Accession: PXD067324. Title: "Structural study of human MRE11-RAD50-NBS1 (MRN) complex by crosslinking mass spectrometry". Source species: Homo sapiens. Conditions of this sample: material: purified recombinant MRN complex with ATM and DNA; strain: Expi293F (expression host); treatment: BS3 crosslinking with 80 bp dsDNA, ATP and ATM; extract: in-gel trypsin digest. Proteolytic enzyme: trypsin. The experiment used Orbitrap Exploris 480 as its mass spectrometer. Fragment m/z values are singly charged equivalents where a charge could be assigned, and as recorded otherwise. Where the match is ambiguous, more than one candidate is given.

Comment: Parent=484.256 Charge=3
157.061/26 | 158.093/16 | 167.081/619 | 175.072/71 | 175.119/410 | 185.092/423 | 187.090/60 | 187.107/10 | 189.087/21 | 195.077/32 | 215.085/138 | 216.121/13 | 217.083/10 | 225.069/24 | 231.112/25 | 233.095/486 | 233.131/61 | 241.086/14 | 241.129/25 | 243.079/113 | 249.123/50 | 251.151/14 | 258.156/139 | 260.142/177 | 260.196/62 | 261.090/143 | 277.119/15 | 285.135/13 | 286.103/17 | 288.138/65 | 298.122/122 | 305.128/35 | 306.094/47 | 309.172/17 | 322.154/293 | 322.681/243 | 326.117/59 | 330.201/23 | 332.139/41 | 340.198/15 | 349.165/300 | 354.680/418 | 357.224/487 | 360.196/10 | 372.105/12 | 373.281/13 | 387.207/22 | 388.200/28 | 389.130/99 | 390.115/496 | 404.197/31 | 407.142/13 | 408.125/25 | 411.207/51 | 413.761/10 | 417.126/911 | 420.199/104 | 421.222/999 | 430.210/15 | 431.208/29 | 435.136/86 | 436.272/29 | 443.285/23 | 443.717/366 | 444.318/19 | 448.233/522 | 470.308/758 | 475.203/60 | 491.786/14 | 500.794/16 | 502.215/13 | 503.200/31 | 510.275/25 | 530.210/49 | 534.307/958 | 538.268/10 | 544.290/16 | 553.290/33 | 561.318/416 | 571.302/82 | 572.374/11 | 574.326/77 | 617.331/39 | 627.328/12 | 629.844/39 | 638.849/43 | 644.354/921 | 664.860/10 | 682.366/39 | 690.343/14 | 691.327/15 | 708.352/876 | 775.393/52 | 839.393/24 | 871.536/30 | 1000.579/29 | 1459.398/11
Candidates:
- SSEFENK[Carbamidomethyl]QALLK - weak, 40%
Peak assignments:
b2-H2O 157.061
b2 175.072
y2 260.196
b3-H2O 286.103
y3 373.281
y7++ 436.272
y4 444.318
y8-H2O++ 491.786
y8++ 500.794
y5 572.374
y9++ 574.326
y10-H2O++ 629.844
y10++ 638.849
y11++ 682.366
y7 871.536
y8 1000.579